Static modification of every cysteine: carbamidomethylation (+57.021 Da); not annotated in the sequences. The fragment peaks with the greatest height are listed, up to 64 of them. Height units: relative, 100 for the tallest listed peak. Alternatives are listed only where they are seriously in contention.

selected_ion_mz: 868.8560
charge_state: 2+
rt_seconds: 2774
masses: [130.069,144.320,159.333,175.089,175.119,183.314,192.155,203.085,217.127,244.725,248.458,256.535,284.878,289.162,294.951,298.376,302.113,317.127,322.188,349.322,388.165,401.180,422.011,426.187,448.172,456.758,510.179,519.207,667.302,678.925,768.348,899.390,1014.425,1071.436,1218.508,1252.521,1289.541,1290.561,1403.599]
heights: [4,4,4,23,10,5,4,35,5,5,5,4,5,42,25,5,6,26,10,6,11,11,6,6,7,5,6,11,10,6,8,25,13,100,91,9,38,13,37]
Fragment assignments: 1071.436 (y9), 1218.508 (y10), 1289.541 (y11), 1403.599 (y12), 203.085 (b2), 317.127 (internal AMN), 899.390 (y7), 175.089 (a2), 1014.425 (y8), 519.207 (b5), 388.165 (internal AMNA), 322.188 (y2), 667.302 (y5), 175.119 (y1), 768.348 (y6), 448.172 (b4)
Best hit: MAMNAFGDMTSEEFR [99%]
Mods: none; Formula: C72H109N19O25S3; Theoretical neutral mass: 1735.7004 Da; Mass error: -1.7 ppm; Bond coverage: 11 of 14; Protein's organism: Homo sapiens; Stretches of unproven order: M1-A2, S11-E13

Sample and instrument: Source organism: Homo sapiens. Method used for fragmentation: HCD.